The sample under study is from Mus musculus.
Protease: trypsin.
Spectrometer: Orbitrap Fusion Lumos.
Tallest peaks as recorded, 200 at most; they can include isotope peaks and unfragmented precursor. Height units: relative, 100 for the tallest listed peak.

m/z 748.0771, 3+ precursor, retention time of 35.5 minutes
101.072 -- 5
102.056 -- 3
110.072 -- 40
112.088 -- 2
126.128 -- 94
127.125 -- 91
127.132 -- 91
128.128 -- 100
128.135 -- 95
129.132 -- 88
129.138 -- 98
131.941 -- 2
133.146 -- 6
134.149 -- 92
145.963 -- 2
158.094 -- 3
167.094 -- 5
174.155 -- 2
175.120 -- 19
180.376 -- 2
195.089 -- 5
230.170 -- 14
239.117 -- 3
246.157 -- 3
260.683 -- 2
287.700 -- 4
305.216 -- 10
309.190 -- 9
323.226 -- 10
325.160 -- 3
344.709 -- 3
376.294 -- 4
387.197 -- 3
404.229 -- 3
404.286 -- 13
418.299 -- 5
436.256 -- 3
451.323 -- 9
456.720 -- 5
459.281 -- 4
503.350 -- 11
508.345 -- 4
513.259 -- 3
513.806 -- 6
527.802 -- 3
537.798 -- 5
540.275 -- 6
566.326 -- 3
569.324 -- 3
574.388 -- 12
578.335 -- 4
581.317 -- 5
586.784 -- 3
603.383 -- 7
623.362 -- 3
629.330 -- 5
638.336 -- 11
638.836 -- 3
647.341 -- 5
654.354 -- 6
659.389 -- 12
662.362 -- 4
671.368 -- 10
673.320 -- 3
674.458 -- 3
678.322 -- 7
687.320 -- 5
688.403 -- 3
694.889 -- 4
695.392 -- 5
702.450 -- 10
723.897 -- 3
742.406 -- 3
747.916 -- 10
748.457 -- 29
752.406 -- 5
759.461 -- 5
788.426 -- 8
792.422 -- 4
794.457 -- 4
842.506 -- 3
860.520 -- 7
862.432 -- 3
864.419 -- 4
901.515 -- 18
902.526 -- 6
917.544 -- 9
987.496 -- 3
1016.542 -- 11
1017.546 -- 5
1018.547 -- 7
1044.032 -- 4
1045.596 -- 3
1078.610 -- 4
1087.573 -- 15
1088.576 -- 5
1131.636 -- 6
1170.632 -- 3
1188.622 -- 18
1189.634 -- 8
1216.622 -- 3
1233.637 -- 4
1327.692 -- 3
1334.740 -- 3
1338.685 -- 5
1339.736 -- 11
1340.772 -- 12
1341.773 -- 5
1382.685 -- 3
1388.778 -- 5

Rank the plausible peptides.
- (tmtpro)-VVAQGTGHTADLEAALGTAR: almost certain

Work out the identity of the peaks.
101.07  immonium Q
102.06  immonium E
110.07  immonium H
112.09  immonium R-NH3
126.13  tag reporter
127.13  tag reporter
127.13  tag reporter
128.13  tag reporter
128.14  tag reporter
129.13  tag reporter
129.14  tag reporter
133.15  tag reporter
134.15  tag reporter
158.09  y1-NH3
167.09  internal GH-CO
175.12  y1
195.09  internal GH
239.12  internal HT
246.16  y2
305.22  tag ion
376.29  a1
387.20  y4-NH3
404.23  y4
404.29  b1
503.35  b2
527.80  b8^2
569.32  b9-H2O^2
574.39  b3
578.34  b9^2
654.35  y13-H2O^2
659.39  y7
662.36  b11-H2O^2
671.37  b11^2
674.46  a4
702.45  b4
742.41  parent-NH3^3
759.46  b5
788.43  y8
792.42  b13^2
842.51  b6-H2O
860.52  b6
901.52  y9
902.53  y9+i
917.54  b7
1016.54  y10
1017.55  y10+i
1087.57  y11
1088.58  y11+i
1170.63  y12-H2O
1188.62  y12
1189.63  y12+i
1382.69  y14
Apparently also in the isolation window: (tmtpro)-LGQVVEDK(tmtpro) (2+), giving y1 451.32, b3 603.38, y3 695.39, y4 794.46, b7 1045.60, y7 1078.61